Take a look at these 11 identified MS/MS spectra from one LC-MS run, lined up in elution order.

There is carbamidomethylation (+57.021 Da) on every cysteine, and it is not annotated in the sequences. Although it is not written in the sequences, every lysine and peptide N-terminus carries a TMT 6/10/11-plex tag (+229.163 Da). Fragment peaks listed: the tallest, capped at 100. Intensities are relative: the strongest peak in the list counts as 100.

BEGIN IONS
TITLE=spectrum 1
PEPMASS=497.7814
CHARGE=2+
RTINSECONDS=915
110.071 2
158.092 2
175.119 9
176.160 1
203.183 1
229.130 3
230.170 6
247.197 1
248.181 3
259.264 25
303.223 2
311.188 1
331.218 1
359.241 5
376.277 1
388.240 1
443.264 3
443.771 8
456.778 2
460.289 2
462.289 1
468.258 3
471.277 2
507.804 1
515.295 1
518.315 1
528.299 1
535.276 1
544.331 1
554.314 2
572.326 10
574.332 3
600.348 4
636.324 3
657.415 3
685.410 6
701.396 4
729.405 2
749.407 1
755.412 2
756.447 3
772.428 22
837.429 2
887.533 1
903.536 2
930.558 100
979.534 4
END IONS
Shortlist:
1. TGM[Oxidation]TIAR (90%)
PTMs: oxidation on M3 | Formula: C38[13C]4H76N11[15N]O13S | Precursor error: +0.2 ppm
Identified fragments:
mz,ion
572.326,b4-64
175.119,y1
685.410,b5-64
230.170,intact tag
359.241,y3
600.348,y6-64
756.447,b6-64
229.130,y2-17
443.264,y4-17
636.324,b4
471.277,b3-64
303.223,a1
158.092,y1-17
460.289,y4
331.218,b1
535.276,b3
388.240,b2
749.407,b5

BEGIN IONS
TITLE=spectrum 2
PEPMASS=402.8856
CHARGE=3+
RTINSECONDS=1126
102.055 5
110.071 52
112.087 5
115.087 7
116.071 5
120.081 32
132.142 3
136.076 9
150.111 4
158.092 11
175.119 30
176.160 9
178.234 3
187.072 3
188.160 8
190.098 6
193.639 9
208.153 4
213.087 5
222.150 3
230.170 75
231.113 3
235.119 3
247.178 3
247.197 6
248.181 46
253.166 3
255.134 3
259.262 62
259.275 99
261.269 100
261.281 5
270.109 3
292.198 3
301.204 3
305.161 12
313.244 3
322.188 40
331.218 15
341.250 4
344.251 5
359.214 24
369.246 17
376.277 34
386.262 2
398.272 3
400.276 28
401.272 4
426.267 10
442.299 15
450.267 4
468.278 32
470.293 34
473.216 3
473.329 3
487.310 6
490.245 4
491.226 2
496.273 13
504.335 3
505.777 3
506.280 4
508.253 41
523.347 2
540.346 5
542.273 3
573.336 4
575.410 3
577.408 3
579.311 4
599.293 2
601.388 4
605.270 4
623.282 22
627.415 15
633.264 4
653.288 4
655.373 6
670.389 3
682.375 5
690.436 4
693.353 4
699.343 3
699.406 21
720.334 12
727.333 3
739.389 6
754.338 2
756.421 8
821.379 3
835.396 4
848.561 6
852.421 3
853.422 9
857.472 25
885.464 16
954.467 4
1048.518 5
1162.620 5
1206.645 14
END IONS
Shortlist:
1. RTPDGEFR (99%)
PTMs: only the fixed ones | Formula: C49[13C]4H84N15[15N]O16 | Precursor error: -0.5 ppm
Identified fragments:
mz,ion
230.170,intact tag
508.253,y4
322.188,y2
470.293,b2-17
120.081,immonium F
175.119,y1
857.472,a6
623.282,y5
699.406,b4
885.464,b6
1206.645,prec
305.161,y2-17
720.334,y6
158.092,y1-17
193.639,b1^2+
756.421,b5
739.389,b5-17
102.055,immonium E
112.087,immonium R-17
682.375,b4-17
605.270,y5-18
490.245,y4-18
270.109,internal PDG
821.379,y7
491.226,y4-17

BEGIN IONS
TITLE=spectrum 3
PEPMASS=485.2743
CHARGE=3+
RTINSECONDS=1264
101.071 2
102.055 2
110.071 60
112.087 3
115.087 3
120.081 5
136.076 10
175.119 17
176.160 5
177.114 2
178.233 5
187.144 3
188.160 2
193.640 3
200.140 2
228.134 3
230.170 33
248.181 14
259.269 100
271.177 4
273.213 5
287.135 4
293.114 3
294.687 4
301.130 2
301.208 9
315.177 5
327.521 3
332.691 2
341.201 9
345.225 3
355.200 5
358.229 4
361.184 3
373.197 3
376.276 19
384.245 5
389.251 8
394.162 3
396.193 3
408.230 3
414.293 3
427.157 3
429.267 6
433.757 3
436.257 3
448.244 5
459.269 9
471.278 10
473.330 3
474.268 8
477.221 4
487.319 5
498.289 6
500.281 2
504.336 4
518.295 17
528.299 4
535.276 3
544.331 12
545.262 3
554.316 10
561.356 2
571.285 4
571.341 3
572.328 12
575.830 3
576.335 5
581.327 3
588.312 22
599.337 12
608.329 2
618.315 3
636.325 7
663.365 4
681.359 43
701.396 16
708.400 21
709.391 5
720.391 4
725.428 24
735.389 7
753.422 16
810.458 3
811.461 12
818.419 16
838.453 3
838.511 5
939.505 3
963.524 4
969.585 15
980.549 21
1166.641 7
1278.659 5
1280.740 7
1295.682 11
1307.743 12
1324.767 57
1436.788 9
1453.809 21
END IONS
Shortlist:
1. RETHINLGRE (99%)
PTMs: only the fixed ones | Formula: C58[13C]4H105N20[15N]O19 | Precursor error: +0.7 ppm
Identified fragments:
mz,ion
110.071,immonium H
230.170,intact tag
725.428,a4
588.312,y5
1453.809,prec
980.549,b6
701.396,y6
753.422,b4
599.337,b3-17
474.268,y4
498.289,b2-17
487.319,a2
571.285,y5-17
963.524,b6-17
287.135,y2-17
361.184,y3
433.757,b5^2+
939.505,y8
838.453,y7
112.087,immonium R-17
575.830,b8^2+
193.640,b1^2+
102.055,immonium E
Likely interfering peptide: AM[Oxidation]STHYETLR, 3+, precursor 485.25. Ions: y1 175.119, y3 389.251, b2 448.244, y4 518.295, b3 535.276, b4 636.325, y5 681.359, y6 818.419

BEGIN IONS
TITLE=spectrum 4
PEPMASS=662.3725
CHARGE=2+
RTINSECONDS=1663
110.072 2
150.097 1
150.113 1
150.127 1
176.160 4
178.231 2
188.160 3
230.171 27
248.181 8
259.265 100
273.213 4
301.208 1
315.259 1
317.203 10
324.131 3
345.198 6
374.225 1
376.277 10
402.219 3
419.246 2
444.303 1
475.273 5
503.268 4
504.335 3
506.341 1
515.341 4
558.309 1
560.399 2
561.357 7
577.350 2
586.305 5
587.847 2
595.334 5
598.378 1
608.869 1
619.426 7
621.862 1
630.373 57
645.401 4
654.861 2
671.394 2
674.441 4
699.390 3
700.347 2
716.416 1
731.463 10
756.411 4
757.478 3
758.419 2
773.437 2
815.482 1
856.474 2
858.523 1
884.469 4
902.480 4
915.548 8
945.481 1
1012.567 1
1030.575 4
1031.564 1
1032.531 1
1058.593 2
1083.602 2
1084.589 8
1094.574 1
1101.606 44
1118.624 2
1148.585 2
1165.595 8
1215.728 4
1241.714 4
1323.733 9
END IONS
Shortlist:
1. DGTM[Oxidation]LGQK (90%)
PTMs: oxidation on M4 | Formula: C50[13C]8H100N12[15N]2O18S | Precursor error: +2.6 ppm
Identified fragments:
mz,ion
630.373,prec-64^2+
230.171,intact tag
317.203,a1
376.277,y1
1323.733,prec
915.548,y7-64
561.357,y3
345.198,b1
586.305,b4-64
475.273,a3
503.268,b3
756.411,b6-64
674.441,y4
884.469,b7-64
757.478,y5-64
699.390,b5-64
504.335,y2
402.219,b2
858.523,y6-64
374.225,a2

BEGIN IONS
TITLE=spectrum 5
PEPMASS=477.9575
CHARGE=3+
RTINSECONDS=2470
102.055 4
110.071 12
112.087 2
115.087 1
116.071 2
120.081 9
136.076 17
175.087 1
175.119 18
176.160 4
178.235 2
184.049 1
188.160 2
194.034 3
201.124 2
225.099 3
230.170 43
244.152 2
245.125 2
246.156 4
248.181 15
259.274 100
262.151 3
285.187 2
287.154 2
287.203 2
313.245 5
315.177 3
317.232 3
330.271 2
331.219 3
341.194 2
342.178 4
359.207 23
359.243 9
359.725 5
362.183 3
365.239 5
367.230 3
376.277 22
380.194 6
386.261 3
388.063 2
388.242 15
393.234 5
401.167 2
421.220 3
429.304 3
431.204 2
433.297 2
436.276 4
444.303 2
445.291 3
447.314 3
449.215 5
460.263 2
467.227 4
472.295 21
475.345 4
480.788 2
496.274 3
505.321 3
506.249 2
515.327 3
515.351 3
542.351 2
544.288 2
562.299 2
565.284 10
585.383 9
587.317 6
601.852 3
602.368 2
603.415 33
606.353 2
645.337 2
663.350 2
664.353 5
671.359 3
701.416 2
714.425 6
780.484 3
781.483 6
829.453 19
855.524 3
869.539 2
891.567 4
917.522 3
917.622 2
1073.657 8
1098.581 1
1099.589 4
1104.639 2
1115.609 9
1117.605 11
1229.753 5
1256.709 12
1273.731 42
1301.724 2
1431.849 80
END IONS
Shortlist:
1. ELLEDAKR (99%)
PTMs: only the fixed ones | Formula: C57[13C]8H112N14[15N]2O19 | Precursor error: +0.6 ppm
Identified fragments:
mz,ion
230.170,intact tag
603.415,y3
472.295,b2
829.453,b5
175.119,y1
585.383,b3
1073.657,y7
714.425,b4
359.725,y4^2+
102.055,immonium E
331.219,a1
515.351,y2-17
444.303,a2
701.416,y4-17
480.788,y6^2+
112.087,immonium R-17

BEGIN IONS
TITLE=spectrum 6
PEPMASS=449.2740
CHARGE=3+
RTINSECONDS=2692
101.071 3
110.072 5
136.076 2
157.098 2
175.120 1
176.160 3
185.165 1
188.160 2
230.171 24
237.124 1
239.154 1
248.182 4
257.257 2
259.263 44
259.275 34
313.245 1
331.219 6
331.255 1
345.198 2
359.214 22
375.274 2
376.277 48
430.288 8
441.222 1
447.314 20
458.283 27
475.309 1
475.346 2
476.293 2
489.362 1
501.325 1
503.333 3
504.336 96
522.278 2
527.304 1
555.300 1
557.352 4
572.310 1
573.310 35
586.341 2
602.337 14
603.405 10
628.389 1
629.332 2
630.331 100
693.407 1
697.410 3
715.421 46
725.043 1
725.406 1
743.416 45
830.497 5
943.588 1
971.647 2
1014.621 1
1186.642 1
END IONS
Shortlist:
1. EVDGLVGAK (99%)
PTMs: only the fixed ones | Formula: C54[13C]8H106N12[15N]2O18 | Precursor error: -1.3 ppm
Identified fragments:
mz,ion
630.331,b4
504.336,y3
376.277,y1
715.421,a5
743.416,b5
573.310,b3
458.283,b2
230.171,intact tag
359.214,b1
447.314,y2
602.337,a4
603.405,y4
430.288,a2
331.219,a1
157.098,internal VG
725.406,b5-18
555.300,b3-18

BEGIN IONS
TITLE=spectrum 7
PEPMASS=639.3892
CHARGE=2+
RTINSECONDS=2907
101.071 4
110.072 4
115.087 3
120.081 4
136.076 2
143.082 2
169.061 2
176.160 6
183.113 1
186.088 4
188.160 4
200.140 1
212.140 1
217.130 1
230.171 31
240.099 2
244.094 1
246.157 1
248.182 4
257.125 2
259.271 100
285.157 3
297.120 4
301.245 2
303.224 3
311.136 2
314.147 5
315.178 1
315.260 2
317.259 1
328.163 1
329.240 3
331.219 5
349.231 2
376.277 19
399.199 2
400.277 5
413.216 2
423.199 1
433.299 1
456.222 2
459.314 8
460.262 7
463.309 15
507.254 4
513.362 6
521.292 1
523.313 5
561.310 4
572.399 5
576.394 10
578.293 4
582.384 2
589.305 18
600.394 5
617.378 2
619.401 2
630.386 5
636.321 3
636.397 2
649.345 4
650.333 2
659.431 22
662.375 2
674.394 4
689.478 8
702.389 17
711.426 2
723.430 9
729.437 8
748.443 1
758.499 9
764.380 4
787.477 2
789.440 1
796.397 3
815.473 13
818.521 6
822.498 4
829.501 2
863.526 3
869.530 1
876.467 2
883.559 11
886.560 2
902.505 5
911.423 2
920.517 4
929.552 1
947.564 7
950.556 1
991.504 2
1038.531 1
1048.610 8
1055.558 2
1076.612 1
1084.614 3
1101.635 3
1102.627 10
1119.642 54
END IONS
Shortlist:
1. TEELLSK (99%)
PTMs: only the fixed ones | Formula: C51[13C]8H102N10[15N]2O18 | Precursor error: -0.4 ppm
Identified fragments:
mz,ion
230.171,intact tag
376.277,y1
589.305,b3
702.389,b4
463.309,y2
815.473,b5
576.394,y3
689.478,y4
460.262,b2
947.564,y6
818.521,y5
902.505,b6
331.219,b1
630.386,prec-18^2+
674.394,a4
561.310,a3
303.224,a1
787.477,a5
929.552,y6-18

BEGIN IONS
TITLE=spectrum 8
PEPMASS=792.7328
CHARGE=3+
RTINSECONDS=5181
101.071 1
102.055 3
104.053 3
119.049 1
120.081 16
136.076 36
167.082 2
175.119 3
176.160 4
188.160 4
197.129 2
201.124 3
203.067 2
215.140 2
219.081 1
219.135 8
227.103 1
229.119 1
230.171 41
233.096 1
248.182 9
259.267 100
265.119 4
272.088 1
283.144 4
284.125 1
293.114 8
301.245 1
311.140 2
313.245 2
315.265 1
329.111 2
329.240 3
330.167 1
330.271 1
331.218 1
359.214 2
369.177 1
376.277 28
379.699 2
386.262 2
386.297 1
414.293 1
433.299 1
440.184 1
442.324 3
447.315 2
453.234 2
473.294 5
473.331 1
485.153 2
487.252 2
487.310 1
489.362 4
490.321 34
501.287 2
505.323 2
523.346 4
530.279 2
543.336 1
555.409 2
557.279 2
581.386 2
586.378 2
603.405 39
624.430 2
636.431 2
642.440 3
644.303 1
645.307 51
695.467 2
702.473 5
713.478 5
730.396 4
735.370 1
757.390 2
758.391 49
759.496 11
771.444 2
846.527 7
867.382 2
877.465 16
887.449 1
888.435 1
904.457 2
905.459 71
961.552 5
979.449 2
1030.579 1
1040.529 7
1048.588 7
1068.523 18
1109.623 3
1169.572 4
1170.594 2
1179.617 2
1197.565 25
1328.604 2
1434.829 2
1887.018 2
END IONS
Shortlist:
1. EGNDLFYEMSDSGVINK (99%)
PTMs: only the fixed ones | Formula: C98[13C]8H164N22[15N]2O35S | Precursor error: +1.9 ppm
Identified fragments:
mz,ion
905.459,b6
645.307,b4
758.391,b5
230.171,intact tag
603.405,y3
136.076,immonium Y
490.321,y2
376.277,y1
1197.565,b8
1068.523,b7
120.081,immonium F
877.465,a6
759.496,y5
293.114,internal YE
846.527,y6
1040.529,a7
1048.588,y8
961.552,y7
702.473,y4
473.294,y2-17
283.144,internal FY-28
1169.572,a8
730.396,a5
265.119,internal YE-28
104.053,immonium M
102.055,immonium E
201.124,internal DL-28
359.214,b1
203.067,internal SD
1328.604,b9
311.140,internal FY
530.279,b3
586.378,y3-17
1179.617,y9
440.184,internal FYE
331.218,a1
219.081,internal MS
887.449,b6-18
229.119,internal DL
888.435,b6-17
1030.579,y8-18

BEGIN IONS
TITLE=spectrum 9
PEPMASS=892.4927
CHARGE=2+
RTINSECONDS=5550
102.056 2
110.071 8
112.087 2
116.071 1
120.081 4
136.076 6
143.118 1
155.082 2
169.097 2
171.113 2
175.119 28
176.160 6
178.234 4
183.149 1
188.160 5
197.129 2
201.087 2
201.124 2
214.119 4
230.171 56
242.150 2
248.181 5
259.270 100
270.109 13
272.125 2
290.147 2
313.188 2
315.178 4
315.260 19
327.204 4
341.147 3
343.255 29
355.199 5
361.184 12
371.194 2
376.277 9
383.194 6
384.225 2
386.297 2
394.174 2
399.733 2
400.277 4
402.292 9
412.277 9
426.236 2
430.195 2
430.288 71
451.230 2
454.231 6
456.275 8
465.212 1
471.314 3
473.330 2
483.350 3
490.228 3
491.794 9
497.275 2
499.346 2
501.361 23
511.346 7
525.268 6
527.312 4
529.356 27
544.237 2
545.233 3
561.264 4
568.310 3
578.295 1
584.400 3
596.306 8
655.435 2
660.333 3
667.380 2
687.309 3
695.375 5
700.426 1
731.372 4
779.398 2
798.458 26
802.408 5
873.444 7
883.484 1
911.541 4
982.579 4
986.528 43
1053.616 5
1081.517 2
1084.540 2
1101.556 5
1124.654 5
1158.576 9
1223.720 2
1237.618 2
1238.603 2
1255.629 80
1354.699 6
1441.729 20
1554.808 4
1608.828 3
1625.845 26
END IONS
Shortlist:
1. LSVPGDIAAAVAEADR (99%)
PTMs: only the fixed ones | Formula: C74[13C]4H131N20[15N]O26 | Precursor error: +1.7 ppm
Identified fragments:
mz,ion
1255.629,y13
430.288,b2
230.171,intact tag
986.528,y10
343.255,b1
175.119,y1
529.356,b3
798.458,b6
501.361,a3
1441.729,y15
315.260,a1
270.109,internal PGD
361.184,y3
402.292,a2
412.277,b2-18
1158.576,y12
873.444,y9
511.346,b3-18
454.231,internal PGDIA
383.194,internal PGDI
525.268,internal PGDIAA
1354.699,y14
1053.616,b9
802.408,y8
1101.556,y11
1124.654,b10
982.579,b8
911.541,b7
561.264,y5
731.372,y7
214.119,internal AAA
327.204,internal IAAA
660.333,y6
490.228,y4
1238.603,y13-17
201.087,internal AE
290.147,y2
1237.618,y13-18
112.087,immonium R-17
544.237,y5-17
313.188,internal AAAV
242.150,internal AAV
171.113,internal AV
155.082,internal PG
102.056,immonium E
371.194,internal DIAA
1223.720,b11
197.129,internal VP
272.125,internal AEA
883.484,prec-18^2+
143.118,internal AV-28

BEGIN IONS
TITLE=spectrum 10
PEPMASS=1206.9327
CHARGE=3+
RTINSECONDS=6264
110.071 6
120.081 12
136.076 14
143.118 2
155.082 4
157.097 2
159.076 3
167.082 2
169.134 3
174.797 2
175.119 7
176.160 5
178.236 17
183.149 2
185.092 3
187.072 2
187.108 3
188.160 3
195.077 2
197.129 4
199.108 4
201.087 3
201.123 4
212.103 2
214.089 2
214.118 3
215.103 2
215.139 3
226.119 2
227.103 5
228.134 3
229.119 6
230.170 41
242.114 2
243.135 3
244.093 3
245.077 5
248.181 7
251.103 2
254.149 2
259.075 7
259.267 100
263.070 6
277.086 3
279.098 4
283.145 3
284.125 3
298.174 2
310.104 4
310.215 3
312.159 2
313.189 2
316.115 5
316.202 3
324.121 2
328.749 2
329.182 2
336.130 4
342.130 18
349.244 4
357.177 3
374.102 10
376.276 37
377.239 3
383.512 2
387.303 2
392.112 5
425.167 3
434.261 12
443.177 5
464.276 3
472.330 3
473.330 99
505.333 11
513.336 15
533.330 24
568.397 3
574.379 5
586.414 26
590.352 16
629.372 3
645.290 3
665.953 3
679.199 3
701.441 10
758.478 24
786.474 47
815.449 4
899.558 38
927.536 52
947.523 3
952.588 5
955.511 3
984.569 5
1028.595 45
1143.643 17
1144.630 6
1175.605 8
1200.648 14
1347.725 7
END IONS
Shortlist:
1. FGVGPVIENGFYYDVEM[Oxidation]DEAITPEDLPK (90%)
PTMs: oxidation on M17 | Formula: C160[13C]8H250N32[15N]2O52S | Precursor error: -3.6 ppm
Identified fragments:
mz,ion
473.330,y2
927.536,y6
786.474,b6
1028.595,b8
230.170,intact tag
899.558,b7
376.276,y1
586.414,y3
533.330,b3
758.478,a6
342.130,internal PED
590.352,b4
136.076,immonium Y
120.081,immonium F
434.261,b2
505.333,a3
701.441,y4
374.102,internal EM[Oxidation]D-18
259.075,internal EM[Oxidation]-18
229.119,internal VE
263.070,internal M[Oxidation]D
245.077,internal DE
227.103,internal PE
392.112,internal EM[Oxidation]D
443.177,internal TPED
316.115,internal DEA
199.108,internal TP
279.098,internal YD
155.082,internal GP
201.123,internal VE-28
349.244,a1
197.129,internal PV
377.239,b1
277.086,internal EM[Oxidation]
243.135,internal IE
201.087,internal EA
310.215,internal PVI
244.093,internal EN
464.276,y6^2+
214.118,internal GVG
169.134,internal PV-28
357.177,internal IEN
215.139,internal IT
187.108,internal DV-28
215.103,internal DV
254.149,internal VGP
157.097,internal GV
324.121,internal PED-18
251.103,internal YD-28

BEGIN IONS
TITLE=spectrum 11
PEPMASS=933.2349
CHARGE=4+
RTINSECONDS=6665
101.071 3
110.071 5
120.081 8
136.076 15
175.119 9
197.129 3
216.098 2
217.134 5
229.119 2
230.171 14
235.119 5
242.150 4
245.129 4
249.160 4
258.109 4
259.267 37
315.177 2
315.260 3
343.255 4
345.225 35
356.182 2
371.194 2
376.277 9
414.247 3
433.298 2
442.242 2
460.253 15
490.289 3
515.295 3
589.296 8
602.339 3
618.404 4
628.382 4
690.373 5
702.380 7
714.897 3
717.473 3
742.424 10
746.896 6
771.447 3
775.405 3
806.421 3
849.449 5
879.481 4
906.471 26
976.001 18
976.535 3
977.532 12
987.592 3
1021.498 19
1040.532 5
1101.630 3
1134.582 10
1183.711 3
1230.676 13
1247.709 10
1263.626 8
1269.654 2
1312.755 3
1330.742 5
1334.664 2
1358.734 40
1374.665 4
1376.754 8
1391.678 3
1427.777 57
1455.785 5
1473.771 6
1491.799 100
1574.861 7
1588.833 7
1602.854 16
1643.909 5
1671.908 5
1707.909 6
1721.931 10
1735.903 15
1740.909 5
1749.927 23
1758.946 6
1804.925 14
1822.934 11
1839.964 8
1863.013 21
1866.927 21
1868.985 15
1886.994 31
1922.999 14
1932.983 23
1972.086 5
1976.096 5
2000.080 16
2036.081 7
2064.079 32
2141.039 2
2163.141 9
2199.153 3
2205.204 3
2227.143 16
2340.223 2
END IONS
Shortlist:
1. AAEEKNEQPFFLILDELEDPHNLGSIM[Oxidation]R (90%)
PTMs: oxidation on M27 | Formula: C160[13C]8H263N39[15N]2O52S | Precursor error: -0.6 ppm
Identified fragments:
mz,ion
1358.734,b8
2064.079,y18-64
1749.927,b11
1863.013,b12
1602.854,b10
230.171,intact tag
1230.676,b7
742.424,y7-64
1721.931,a11
175.119,y1
120.081,immonium F
1574.861,a10
1330.742,a8
110.071,immonium H
1455.785,b9
1040.532,y9
1976.096,b13
628.382,y6-64
879.481,y8-64
806.421,y7
987.592,b5
976.535,y9-64
515.295,y5-64
1101.630,b6
101.071,immonium Q

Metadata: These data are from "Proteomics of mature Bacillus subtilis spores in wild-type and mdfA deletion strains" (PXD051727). organism=Bacillus subtilis PY79. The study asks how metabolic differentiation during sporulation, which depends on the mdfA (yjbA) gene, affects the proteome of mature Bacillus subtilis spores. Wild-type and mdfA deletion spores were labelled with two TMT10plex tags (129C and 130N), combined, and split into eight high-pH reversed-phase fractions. Sample details: strain: PY79; material: mature spores; extract: high pH reversed-phase peptide fraction; fraction: 3. The digest was prepared with trypsin. Measured on Orbitrap Fusion.